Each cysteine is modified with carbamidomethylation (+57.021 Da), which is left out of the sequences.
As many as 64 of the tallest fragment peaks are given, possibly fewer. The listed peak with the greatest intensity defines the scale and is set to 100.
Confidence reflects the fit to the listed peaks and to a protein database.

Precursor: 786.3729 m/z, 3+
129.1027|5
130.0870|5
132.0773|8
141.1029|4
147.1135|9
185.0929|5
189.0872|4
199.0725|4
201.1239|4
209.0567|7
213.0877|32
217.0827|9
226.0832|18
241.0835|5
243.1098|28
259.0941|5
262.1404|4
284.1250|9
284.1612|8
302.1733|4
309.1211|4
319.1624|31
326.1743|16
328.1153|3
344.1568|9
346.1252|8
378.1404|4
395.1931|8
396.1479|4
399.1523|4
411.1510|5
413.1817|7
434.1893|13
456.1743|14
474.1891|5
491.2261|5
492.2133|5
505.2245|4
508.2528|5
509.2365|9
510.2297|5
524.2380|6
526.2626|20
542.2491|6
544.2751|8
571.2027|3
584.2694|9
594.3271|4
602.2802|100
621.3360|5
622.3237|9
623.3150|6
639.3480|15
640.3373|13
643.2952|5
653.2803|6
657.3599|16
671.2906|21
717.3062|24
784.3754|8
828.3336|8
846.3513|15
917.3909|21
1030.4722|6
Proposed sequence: NQTSLIPDLSEELAEDPADGDK
Assignment confidence: 0.99
Other possibilities: none close
Formula: C98H157N25O42 | Matched intensity: 81% | Bonds covered: 14 of 21 | Protein: Dynein axonemal assembly factor 8 (DNAAF8, Q8IYS4) | Location: 57-78 | Precursor neutral mass: 2356.097 Da
What each peak is:
129.1027|5 = y1-H2O
130.0870|5 = y1-NH3
132.0773|8 = ?
141.1029|4 = ?
147.1135|9 = y1
185.0929|5 = PD-CO internal
189.0872|4 = TS internal
199.0725|4 = SE-H2O internal
201.1239|4 = SL internal
209.0567|7 = ?
213.0877|32 = PD internal
217.0827|9 = SE internal
226.0832|18 = b2-NH3
241.0835|5 = EE-H2O internal
243.1098|28 = b2
259.0941|5 = EE internal
262.1404|4 = y2
284.1250|9 = DPA internal
284.1612|8 = TSL-H2O internal
302.1733|4 = TSL internal
309.1211|4 = ?
319.1624|31 = y3
326.1743|16 = IPD internal
328.1153|3 = SEE-H2O internal
344.1568|9 = b3
346.1252|8 = SEE internal
378.1404|4 = ?
395.1931|8 = ?
396.1479|4 = ?
399.1523|4 = DPAD internal
411.1510|5 = ?
413.1817|7 = b4-H2O
434.1893|13 = y4
456.1743|14 = PADGD internal
474.1891|5 = ?
491.2261|5 = ?
492.2133|5 = ?
505.2245|4 = y5
508.2528|5 = ?
509.2365|9 = ?
510.2297|5 = ?
524.2380|6 = ?
526.2626|20 = b5-H2O
542.2491|6 = PDLSE internal
544.2751|8 = b5
571.2027|3 = ?
584.2694|9 = y6-H2O
594.3271|4 = ?
602.2802|100 = y6
621.3360|5 = ?
622.3237|9 = ?
623.3150|6 = ?
639.3480|15 = b6-H2O
640.3373|13 = b6-NH3
643.2952|5 = ?
653.2803|6 = ?
657.3599|16 = b6
671.2906|21 = PDLSEE internal
717.3062|24 = y7
784.3754|8 = ?
828.3336|8 = y8-H2O
846.3513|15 = y8
917.3909|21 = y9
1030.4722|6 = y10

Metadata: The biological source of the sample is Homo sapiens. Enzyme: trypsin. For these spectra the fragmentation method was HCD.